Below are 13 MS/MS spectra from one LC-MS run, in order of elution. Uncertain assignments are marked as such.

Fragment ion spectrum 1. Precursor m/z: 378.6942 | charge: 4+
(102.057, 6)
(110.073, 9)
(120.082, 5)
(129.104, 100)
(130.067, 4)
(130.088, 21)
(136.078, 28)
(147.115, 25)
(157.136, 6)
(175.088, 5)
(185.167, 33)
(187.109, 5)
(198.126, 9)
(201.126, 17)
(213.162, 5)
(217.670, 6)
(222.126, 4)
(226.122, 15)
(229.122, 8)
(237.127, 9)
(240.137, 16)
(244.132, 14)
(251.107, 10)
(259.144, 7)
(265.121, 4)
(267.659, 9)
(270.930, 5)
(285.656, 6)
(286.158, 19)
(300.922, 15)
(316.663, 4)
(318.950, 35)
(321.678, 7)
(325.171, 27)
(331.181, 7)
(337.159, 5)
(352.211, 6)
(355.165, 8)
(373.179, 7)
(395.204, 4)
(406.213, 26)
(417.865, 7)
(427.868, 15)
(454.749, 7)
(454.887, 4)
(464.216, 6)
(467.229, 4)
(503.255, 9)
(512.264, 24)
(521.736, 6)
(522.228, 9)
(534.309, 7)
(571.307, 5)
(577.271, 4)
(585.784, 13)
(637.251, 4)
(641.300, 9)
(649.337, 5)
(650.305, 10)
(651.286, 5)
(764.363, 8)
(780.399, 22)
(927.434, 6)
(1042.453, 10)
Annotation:
- 102.057: imm. E
- 129.104: y1-H2O
- 130.088: y1-NH3
- 136.078: imm. Y
- 147.115: y1
- 185.167: a2
- 213.162: b2
- 259.144: y4-NH3 2+
- 267.659: y4 2+
- 316.663: y5-NH3 2+
- 325.171: y5 2+
- 331.181: y2-H2O
- 355.165: internal-EKD-H2O
- 373.179: internal-EKD
- 406.213: y3
- 464.216: y7 2+
- 521.736: y8 2+
- 522.228: internal-KDYD
- 534.309: y4
- 577.271: y9-NH3 2+
- 585.784: y9 2+
- 641.300: y10-H2O 2+
- 649.337: y5
- 650.305: y10 2+
- 764.363: y6
- 927.434: y7
- 1042.453: y8
Interpretation: LVEKDYDDKGW(+15.99)K [75%]
Observed mass: 1510.748 Da

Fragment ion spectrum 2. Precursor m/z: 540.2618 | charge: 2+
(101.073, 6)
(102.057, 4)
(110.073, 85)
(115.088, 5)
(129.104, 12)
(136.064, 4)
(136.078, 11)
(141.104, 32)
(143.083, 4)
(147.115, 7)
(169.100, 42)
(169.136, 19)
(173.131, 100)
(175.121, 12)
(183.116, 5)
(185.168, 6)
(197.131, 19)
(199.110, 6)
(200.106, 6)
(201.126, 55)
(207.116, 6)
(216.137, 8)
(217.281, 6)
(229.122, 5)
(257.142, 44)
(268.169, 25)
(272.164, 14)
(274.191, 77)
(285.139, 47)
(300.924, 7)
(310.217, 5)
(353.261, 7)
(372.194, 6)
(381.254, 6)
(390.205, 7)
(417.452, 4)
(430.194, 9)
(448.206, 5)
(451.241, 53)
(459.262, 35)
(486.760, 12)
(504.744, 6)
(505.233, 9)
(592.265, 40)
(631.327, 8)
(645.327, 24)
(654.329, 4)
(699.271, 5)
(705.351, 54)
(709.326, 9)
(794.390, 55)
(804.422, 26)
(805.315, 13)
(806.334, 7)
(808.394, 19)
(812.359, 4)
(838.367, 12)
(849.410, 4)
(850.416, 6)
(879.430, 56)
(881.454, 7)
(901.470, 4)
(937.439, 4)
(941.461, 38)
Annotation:
- 101.073: imm. Q
- 110.073: imm. H
- 136.078: imm. Y
- 175.121: y1
- 257.142: a2
- 274.191: y2
- 285.139: b2
- 372.194: y3-NH3
- 430.194: b3-H2O
- 448.206: b3
- 631.327: y5
- 794.390: y6
- 941.461: y7
Interpretation: HFYQNDVR as its M+1 isotope [25%]; alternatively AAVESS(-18.01)YADGK [15%]; alternatively AAVESSYAD(-18.01)GK [10%]; alternatively AAVES(-18.01)SYADGK [10%]
Observed mass: 1078.509 Da (M+1 peak)

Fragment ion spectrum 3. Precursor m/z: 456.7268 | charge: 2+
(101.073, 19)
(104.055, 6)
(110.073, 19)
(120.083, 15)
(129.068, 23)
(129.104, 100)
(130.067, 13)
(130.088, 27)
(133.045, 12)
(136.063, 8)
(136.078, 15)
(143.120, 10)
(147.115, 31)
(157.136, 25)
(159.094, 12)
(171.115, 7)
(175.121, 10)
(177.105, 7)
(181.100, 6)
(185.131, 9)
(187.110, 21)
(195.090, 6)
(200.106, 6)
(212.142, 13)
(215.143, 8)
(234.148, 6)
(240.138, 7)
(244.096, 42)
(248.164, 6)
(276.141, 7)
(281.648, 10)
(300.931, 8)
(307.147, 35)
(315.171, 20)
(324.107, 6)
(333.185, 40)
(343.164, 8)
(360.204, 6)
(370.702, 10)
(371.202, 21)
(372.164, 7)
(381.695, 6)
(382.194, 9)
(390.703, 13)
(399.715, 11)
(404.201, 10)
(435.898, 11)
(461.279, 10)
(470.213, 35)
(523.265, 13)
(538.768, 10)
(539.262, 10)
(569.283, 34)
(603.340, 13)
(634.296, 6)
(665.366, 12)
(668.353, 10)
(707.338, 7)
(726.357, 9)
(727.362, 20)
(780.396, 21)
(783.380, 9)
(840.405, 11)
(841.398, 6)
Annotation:
- 101.073: a2
- 129.068: b2
- 129.104: y1-H2O
- 130.088: y1-NH3
- 133.045: imm. C(cam)
- 136.078: imm. Y
- 147.115: y1
- 244.096: b3
- 307.147: y2
- 315.171: a4
- 343.164: b4
- 470.213: y3
- 569.283: y4
- 668.353: y5
- 783.380: y6
- 840.405: y7
Interpretation: AGDVVYC(+57.02)K as its M+1 isotope [99%]
Mods: carbamidomethylation on C7 | Elemental formula: C39H62N10O13S | Matched intensity: 45% | Source protein: Cupin domain-containing protein (RAK27_04110, A0AAW9JML8) | Protein's organism: Carnobacterium maltaromaticum | Observed mass: 911.439 Da (M+1 peak) | Order taken from the database: none

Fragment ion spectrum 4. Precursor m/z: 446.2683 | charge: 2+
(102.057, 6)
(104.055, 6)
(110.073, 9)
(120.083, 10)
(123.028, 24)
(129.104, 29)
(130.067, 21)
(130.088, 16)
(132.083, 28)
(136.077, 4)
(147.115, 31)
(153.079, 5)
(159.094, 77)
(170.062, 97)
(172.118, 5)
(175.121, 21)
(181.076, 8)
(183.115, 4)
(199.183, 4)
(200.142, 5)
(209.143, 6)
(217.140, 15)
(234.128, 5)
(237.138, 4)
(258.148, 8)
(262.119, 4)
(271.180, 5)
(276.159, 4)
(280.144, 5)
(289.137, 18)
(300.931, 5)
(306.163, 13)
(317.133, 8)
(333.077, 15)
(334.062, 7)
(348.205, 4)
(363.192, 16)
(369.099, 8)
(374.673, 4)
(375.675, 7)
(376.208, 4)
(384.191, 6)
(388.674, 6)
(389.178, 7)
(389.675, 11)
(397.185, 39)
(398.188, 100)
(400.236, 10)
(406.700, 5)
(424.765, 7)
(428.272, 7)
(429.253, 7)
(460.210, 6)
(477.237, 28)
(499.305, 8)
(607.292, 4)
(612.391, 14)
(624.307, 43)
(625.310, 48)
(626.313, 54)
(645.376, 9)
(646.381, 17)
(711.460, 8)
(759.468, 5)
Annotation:
- 110.073: imm. H
- 153.079: a1
- 175.121: y1
- 181.076: b1
- 280.144: b2
- 400.236: y3
- 499.305: y4
- 612.391: y5
- 711.460: y6
Interpretation: (+43.01)-HVLVPQR [35%]
Observed mass: 890.522 Da

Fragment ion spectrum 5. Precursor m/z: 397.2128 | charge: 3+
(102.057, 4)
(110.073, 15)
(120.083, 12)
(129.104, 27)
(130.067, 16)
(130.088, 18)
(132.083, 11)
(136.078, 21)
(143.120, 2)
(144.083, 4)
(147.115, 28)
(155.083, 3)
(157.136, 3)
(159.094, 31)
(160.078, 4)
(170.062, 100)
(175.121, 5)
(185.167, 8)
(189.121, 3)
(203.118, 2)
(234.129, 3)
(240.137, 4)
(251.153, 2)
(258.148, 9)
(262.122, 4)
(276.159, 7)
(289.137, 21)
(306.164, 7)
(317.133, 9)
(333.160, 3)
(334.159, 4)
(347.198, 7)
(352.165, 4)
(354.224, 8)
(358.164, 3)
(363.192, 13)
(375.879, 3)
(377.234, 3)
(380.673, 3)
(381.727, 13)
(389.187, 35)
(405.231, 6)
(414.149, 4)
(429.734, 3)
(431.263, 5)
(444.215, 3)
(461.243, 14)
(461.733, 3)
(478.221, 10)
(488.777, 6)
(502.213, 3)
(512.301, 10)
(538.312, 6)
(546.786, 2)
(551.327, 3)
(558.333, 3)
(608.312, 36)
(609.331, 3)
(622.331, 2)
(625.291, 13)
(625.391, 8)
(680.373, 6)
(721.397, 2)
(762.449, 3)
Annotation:
- 110.073: imm. H
- 129.104: y1-H2O
- 130.088: y1-NH3
- 136.078: imm. Y
- 147.115: y1
- 155.083: b2
- 203.118: b4 2+
- 375.879: p-CH4SO 3+
- 377.234: a4
- 405.231: b4
- 429.734: y8-CH4SO 2+
- 461.733: y8 2+
- 546.786: y10 2+
- 558.333: y6-CH4SO
- 622.331: y6
- 721.397: y7-CH4SO
Interpretation: PGIHYTM(+15.99)GGIK [70%]
Observed mass: 1188.617 Da

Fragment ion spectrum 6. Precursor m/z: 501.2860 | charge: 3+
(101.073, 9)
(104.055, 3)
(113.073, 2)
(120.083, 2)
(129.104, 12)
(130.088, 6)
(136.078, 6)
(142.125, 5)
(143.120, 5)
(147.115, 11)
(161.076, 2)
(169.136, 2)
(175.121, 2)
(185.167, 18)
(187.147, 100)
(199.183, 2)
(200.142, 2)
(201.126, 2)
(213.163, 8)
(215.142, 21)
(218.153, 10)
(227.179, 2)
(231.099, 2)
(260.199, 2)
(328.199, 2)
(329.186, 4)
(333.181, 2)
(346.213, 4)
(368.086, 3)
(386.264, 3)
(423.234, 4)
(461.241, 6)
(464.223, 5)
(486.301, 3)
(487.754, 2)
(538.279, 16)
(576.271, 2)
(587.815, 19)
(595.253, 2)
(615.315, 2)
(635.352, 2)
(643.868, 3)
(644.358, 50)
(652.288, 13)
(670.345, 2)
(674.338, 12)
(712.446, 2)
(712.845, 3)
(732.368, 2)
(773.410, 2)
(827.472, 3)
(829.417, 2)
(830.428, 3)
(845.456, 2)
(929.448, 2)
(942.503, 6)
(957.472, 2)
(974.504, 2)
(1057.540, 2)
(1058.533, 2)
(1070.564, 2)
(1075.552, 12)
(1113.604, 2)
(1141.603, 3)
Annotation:
- 101.073: imm. Q
- 129.104: y1-H2O
- 130.088: y1-NH3
- 147.115: y1
- 185.167: internal-LV-CO
- 187.147: a2
- 199.183: internal-IL-CO
- 200.142: y2-H2O
- 201.126: y2-NH3
- 213.163: internal-LV
- 215.142: b2
- 218.153: y2
- 227.179: internal-IL
- 231.099: internal-TE
- 329.186: y3-NH3
- 346.213: y3
- 423.234: y7 2+
- 461.241: y4
- 487.754: y8 2+
- 538.279: y9 2+
- 576.271: y5
- 587.815: y10 2+
- 635.352: y11-H2O 2+
- 644.358: y11 2+
- 732.368: y6
- 845.456: y7
- 957.472: y8-NH3
- 974.504: y8
- 1057.540: y9-H2O
- 1058.533: y9-NH3
- 1075.552: y9
Interpretation: TILVTEIRN(+0.98)DQAK [99%]
Mods: deamidation on N9 | Elemental formula: C64H112N18O23 | Matched intensity: 75% | Source protein: Foldase protein PrsA (prsA, A0AAW9K2S6) | Protein's organism: Carnobacterium maltaromaticum | Observed mass: 1500.836 Da | Order taken from the database: T1-I2

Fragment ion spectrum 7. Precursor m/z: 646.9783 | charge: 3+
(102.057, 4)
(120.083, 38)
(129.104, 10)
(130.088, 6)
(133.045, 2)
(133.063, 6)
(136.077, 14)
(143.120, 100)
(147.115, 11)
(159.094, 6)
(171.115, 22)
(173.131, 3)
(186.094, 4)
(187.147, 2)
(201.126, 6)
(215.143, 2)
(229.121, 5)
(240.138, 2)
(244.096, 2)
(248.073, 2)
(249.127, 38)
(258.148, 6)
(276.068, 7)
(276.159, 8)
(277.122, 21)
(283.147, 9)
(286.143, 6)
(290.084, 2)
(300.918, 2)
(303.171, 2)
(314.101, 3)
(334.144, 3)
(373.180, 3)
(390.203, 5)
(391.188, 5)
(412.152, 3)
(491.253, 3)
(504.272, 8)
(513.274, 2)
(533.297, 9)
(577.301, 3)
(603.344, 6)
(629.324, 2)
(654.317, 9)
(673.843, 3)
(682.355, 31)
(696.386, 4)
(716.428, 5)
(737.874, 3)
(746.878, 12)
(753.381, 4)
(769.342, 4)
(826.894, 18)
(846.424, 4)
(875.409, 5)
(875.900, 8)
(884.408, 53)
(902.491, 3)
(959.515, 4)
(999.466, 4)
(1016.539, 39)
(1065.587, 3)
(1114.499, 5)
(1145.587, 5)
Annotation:
- 102.057: imm. E
- 129.104: y1-H2O
- 130.088: y1-NH3
- 133.045: imm. C(cam)
- 136.077: imm. Y
- 143.120: a2
- 147.115: y1
- 171.115: b2
- 201.126: internal-ID-CO
- 229.121: internal-ID
- 244.096: internal-NE
- 248.073: internal-DC(+57.02)-CO
- 258.148: a3
- 276.068: internal-DC(+57.02)
- 276.159: y2
- 286.143: b3
- 290.084: internal-C(+57.02)E
- 373.180: y3-NH3
- 390.203: y3
- 491.253: y4
- 654.317: y5
- 673.843: y11-NH3 2+
- 682.355: y11 2+
- 737.874: y12-H2O 2+
- 746.878: y12 2+
- 769.342: y6
- 826.894: y13 2+
- 875.409: y14-H2O 2+
- 875.900: y14-NH3 2+
- 884.408: y14 2+
Interpretation: GIDC(+57.02)EPIRIDDYTNEK as its M+1 isotope [99%]
Mods: carbamidomethylation on C4 | Elemental formula: C81H128N22O31S | Matched intensity: 59% | Source protein: VOC family protein (RAK27_00425, A0AAW9K155) | Protein's organism: Carnobacterium maltaromaticum | Observed mass: 1937.913 Da (M+1 peak) | Order taken from the database: G1-I2, P6-D10

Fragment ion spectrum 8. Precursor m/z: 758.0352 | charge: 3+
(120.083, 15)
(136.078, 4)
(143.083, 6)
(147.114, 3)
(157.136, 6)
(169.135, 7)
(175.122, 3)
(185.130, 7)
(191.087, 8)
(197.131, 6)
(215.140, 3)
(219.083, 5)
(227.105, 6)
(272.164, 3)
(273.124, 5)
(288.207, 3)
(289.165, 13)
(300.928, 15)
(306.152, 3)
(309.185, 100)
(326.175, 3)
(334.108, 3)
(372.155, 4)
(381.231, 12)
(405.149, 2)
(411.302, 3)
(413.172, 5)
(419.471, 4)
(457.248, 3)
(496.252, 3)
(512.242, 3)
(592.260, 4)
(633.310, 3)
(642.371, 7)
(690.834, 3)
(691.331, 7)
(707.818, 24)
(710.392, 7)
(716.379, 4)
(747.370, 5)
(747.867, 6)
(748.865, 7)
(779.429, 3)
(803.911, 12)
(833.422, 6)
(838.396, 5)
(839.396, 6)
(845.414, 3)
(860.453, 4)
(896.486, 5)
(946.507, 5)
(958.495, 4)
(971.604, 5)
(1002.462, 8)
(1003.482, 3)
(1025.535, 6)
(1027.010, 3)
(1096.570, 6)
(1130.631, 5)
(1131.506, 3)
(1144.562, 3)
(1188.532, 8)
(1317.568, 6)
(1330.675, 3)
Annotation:
- 136.078: imm. Y
- 175.122: y1
- 191.087: a2
- 219.083: b2
- 288.207: y2
- 405.149: b4
- 633.310: y10 2+
- 642.371: y5
- 690.834: y11 2+
- 691.331: y11 2+ iso1
- 747.370: y12 2+
- 747.867: y12 2+ iso1
- 779.429: y6
- 803.911: y13 2+
- 860.453: y14 2+
- 1027.010: y17 2+
Interpretation: SMADM(+15.99)IIIDDYAHHPQEIR as its M+1 isotope [90%]
Mods: oxidation on M5 | Elemental formula: C97H151N27O32S2 | Matched intensity: 17% | Source protein: UDP-N-acetylmuramate--L-alanine ligase (murC, A0AAW9K8G0) | Protein's organism: Carnobacterium maltaromaticum | Observed mass: 2271.084 Da (M+1 peak) | Order taken from the database: S1-M2, A3-D4, D10-H13, P15-E17

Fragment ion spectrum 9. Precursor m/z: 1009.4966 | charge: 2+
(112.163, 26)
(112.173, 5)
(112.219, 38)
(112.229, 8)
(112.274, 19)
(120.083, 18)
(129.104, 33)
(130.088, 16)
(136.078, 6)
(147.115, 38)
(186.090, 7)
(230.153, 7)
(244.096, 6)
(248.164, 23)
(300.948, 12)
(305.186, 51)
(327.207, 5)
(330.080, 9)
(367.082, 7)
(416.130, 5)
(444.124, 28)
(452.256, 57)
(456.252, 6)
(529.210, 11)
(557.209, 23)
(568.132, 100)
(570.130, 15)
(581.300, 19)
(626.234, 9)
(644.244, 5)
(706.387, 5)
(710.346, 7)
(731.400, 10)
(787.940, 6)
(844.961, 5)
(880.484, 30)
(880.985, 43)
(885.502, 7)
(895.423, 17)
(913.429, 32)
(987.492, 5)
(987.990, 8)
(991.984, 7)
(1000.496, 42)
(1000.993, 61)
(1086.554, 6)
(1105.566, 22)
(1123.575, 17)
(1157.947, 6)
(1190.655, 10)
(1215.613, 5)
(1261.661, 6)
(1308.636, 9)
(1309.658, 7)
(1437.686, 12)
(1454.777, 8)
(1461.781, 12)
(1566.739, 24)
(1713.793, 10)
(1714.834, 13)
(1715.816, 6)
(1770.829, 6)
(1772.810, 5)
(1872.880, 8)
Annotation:
- 120.083: imm. F
- 129.104: y1-H2O
- 130.088: y1-NH3
- 147.115: y1
- 186.090: internal-AN
- 230.153: y2-H2O
- 248.164: y2
- 305.186: y3
- 330.080: b3
- 416.130: a4
- 444.124: b4
- 452.256: y4
- 557.209: b5
- 581.300: y5
- 626.234: b6-H2O
- 644.244: b6
- 710.346: y6
- 731.400: y13 2+
- 787.940: y14 2+
- 844.961: y15 2+
- 880.484: y16 2+
- 880.985: y16 2+ iso1
- 895.423: y8
- 913.429: b8
- 1000.496: p-H2O 2+
- 1000.993: p-NH3 2+
- 1105.566: y10
- 1123.575: b10
- 1261.661: y11
- 1308.636: b12
- 1437.686: b13
- 1461.781: y13
- 1566.739: b14
- 1713.793: b15
- 1770.829: b16
Interpretation: C(+39.99)DANISLRPIGQEEFGTK [75%]
Observed mass: 2016.979 Da

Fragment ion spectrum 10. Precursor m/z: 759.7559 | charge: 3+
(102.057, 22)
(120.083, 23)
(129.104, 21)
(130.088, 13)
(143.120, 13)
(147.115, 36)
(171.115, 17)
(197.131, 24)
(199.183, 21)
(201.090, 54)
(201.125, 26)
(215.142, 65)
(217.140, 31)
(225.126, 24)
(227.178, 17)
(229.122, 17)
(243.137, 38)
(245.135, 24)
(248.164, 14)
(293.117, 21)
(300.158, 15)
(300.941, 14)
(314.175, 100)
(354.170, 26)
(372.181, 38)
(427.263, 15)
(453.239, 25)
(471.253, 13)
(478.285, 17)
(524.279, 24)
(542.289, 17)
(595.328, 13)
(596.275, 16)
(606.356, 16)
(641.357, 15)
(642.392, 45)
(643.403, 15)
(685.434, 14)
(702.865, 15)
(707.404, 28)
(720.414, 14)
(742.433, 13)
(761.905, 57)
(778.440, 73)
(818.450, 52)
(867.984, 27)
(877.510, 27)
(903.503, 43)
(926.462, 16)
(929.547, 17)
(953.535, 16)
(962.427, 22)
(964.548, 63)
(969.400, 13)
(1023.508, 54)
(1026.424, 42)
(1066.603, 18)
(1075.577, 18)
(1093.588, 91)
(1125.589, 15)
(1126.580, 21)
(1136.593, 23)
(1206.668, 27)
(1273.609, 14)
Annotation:
- 102.057: a1
- 129.104: y1-H2O
- 130.088: y1-NH3
- 147.115: y1
- 215.142: a2
- 225.126: b2-H2O
- 243.137: b2
- 300.158: internal-EVA
- 354.170: b3-H2O
- 372.181: b3
- 453.239: b4-H2O
- 471.253: b4
- 524.279: b5-H2O
- 542.289: b5
- 641.357: b6
- 642.392: y6
- 761.905: y15 2+
- 818.450: y16 2+
- 867.984: y17 2+
- 903.503: y18 2+
- 929.547: y9
- 1066.603: y10
Interpretation: EIEVAVLGNADVHTSVPGEIVK as its M+1 isotope [90%]
Mods: none | Elemental formula: C100H166N26O34 | Matched intensity: 37% | Source protein: D-alanine--D-alanine ligase (ddl, A0AAW9JSS1) | Protein's organism: Carnobacterium maltaromaticum | Observed mass: 2276.246 Da (M+1 peak) | Order taken from the database: E1-I2, G8-V12, T14-V16, P17-V21

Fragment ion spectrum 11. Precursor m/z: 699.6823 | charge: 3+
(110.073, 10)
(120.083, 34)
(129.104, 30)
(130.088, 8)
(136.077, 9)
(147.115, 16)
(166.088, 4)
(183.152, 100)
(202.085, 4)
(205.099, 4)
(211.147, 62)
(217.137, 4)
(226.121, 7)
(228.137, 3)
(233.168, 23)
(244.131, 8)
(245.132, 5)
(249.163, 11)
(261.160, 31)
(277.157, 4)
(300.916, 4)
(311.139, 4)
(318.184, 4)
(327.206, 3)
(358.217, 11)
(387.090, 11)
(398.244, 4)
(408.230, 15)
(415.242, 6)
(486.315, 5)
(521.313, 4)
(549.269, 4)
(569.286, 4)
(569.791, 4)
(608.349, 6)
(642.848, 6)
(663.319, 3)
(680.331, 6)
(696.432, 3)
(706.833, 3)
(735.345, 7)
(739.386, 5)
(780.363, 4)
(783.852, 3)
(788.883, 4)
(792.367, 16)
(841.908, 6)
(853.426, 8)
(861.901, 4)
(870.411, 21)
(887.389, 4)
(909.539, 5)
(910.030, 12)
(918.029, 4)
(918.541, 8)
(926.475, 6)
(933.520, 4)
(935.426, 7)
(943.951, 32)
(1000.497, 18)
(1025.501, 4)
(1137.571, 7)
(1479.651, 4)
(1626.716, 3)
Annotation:
- 110.073: imm. H
- 120.083: imm. F
- 129.104: y1-H2O
- 130.088: y1-NH3
- 147.115: y1
- 183.152: a2
- 202.085: internal-GSG
- 205.099: internal-FG
- 211.147: b2
- 244.131: y2-NH3
- 261.160: y2
- 318.184: internal-LFG
- 358.217: b3
- 408.230: y3
- 415.242: b4
- 521.313: y4
- 549.269: b11 2+
- 569.286: y9 2+
- 569.791: y9 2+ iso1
- 608.349: y5
- 663.319: y11 2+
- 706.833: y12 2+
- 735.345: y13 2+
- 739.386: y6
- 780.363: b15-NH3 2+
- 783.852: y14-NH3 2+
- 792.367: y14 2+
- 841.908: y15 2+
- 853.426: y7
- 861.901: y16-NH3 2+
- 870.411: y16 2+
- 935.426: y17-NH3 2+
- 943.951: y17 2+
- 1000.497: y8
- 1137.571: y9
Interpretation: PLFGVNGSGMHFNMSLFNK [99%]
Mods: none | Elemental formula: C95H141N25O25S2 | Matched intensity: 75% | Source protein: Glutamine synthetase (glnA, A0AAW9JX88) | Protein's organism: Carnobacterium maltaromaticum | Observed mass: 2096.025 Da | Order taken from the database: P1-L2, G9-M10

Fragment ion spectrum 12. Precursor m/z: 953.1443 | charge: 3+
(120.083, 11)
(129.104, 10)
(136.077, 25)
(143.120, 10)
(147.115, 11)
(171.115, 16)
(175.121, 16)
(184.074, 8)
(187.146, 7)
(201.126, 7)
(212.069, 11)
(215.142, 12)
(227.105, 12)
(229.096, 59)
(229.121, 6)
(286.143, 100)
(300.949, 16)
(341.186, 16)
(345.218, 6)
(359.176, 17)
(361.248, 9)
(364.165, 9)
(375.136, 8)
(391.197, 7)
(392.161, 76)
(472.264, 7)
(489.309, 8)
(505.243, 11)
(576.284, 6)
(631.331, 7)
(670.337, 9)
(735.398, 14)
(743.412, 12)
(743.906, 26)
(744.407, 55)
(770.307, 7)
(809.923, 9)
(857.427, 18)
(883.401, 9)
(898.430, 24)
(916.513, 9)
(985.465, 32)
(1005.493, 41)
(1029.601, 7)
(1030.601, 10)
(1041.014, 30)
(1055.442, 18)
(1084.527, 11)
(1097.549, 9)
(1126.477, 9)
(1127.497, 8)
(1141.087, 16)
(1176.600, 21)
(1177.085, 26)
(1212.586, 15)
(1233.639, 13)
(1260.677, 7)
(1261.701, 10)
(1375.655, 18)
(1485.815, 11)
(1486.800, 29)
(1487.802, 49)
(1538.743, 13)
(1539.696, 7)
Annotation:
- 120.083: imm. F
- 136.077: imm. Y
- 175.121: y1
- 212.069: b2-NH3
- 229.096: b2
- 359.176: internal-PFN
- 364.165: a3
- 375.136: b3-NH3
- 392.161: b3
- 472.264: internal-PFNL
- 505.243: b4
- 576.284: b5
- 670.337: y5
- 898.430: y7
- 985.465: y8
- 1005.493: y16 2+
- 1041.014: y17 2+
- 1084.527: y9
- 1097.549: y18 2+
- 1141.087: y19 2+
- 1176.600: y20 2+
- 1212.586: y10
- 1375.655: y11
- 1538.743: y12
Interpretation: NNYLASLAPFNLYYQVSPMHQTER as its M+1 isotope [99%]
Mods: none | Elemental formula: C129H190N34O38S | Matched intensity: 44% | Source protein: MurR/RpiR family transcriptional regulator (RAK27_01590, A0AAW9K0N9) | Protein's organism: Carnobacterium maltaromaticum | Observed mass: 2856.411 Da (M+1 peak) | Order taken from the database: P9-L12, P18-M19, H20-E23

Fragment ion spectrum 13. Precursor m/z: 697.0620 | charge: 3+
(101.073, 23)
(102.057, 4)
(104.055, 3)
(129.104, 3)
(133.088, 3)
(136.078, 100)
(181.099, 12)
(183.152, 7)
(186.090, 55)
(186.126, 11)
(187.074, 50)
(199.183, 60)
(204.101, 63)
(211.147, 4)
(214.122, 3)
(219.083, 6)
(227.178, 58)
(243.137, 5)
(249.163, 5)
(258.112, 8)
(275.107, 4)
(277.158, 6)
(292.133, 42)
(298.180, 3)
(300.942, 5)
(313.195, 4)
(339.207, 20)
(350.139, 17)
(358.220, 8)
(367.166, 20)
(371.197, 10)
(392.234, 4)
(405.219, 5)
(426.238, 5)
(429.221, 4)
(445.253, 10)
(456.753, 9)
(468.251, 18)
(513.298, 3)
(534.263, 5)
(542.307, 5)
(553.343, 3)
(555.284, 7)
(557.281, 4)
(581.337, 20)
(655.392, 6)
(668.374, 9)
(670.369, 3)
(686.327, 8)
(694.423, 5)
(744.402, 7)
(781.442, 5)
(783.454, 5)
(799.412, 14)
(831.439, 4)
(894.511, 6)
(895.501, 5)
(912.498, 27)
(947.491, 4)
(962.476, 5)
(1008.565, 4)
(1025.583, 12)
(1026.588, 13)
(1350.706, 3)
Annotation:
- 129.104: y1-H2O
- 186.126: a2
- 214.122: b2
- 1350.706: y13
Interpretation: NVQALIVFGETAAKLEEAGK as its M+1 isotope [20%]; alternatively VHNKQMNITVRAHLAQTK [20%]
The evidence is split between these peptides.
Observed mass: 2088.164 Da (M+1 peak)

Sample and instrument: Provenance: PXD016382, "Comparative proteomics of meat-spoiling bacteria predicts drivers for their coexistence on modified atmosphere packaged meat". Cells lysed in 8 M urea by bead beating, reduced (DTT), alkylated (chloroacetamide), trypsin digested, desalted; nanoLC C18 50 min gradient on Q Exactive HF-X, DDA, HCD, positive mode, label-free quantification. Experimental condition: material: bacterial cells; medium: meat simulation medium; time: exponential growth phase. The proteins underwent trypsin digestion. Setup: Q Exactive HF-X, HCD.